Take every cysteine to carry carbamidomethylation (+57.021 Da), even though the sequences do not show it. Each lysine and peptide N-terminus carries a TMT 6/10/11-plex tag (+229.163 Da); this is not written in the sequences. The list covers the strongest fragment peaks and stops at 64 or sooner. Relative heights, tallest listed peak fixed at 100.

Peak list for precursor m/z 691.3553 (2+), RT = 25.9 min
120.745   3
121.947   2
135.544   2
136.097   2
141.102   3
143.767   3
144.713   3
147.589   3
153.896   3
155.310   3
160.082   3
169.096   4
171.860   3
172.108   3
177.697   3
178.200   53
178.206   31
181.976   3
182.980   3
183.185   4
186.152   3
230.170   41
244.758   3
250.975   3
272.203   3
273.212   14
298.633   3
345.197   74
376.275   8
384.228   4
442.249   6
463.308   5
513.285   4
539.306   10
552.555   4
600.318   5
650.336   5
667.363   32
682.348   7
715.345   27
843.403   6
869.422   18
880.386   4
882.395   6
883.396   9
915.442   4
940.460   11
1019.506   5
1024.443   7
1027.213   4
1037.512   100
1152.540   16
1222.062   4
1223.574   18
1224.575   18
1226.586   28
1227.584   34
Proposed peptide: DPASDQM(+31.99)K
Estimated probability: 0.90
Molecular formula: C51[13C]8H98N12[15N]2O21S
Precursor mass error: -0.0 ppm
Bond coverage: 7 of 7
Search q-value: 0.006
Neutral mass: 1380.696 Da
Order taken from the database: none
Fragment ions:
PA-CO internal: 141.10
PA internal: 169.10
tag ion: 230.17
b_1: 345.20
y_1: 376.28
b_2: 442.25
b_3: 513.29
y_2: 539.31
b_4: 600.32
y_3-NH3: 650.34
y_3: 667.36
precursor-H2O^2: 682.35
b_5: 715.35
b_6: 843.40
y_5: 869.42
y_6: 940.46
y_7-H2O: 1019.51
y_7: 1037.51

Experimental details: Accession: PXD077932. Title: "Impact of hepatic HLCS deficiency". Sample: Mus musculus. The sample: run type: fraction series; material: liver; genotype: Hlcs floxed; time: 24 h fasted; tmt mix: eGFP-injected control and iCre-injected Hlcs liver knockout; fraction: 24. The digestion used trypsin. Acquisition details: instrument Orbitrap Fusion Lumos, fragmentation HCD.